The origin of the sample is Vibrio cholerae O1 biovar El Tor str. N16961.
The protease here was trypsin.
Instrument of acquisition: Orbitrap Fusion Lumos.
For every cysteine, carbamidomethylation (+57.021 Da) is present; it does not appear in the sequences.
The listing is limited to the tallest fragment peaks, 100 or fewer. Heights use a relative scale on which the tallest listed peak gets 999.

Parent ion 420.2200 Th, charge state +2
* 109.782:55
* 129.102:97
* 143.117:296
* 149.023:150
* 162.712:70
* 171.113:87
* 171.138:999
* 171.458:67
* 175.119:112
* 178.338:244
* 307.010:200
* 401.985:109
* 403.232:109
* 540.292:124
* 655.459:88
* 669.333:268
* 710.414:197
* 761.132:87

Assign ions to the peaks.
175.119 [y1 +R], 403.232 [y3 +VE], 540.292 [y4 +H], 669.333 [y5 +E], 171.113 [b2 +AV], 143.117 [a2]

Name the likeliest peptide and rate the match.
  AVEHVER	probable

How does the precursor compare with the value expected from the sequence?
Expected m/z 420.2221; deviation -5.1 ppm.

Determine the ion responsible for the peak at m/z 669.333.
m/z 669.333 is identified as y5, representing the last 5 residues (EHVER), charge 1+.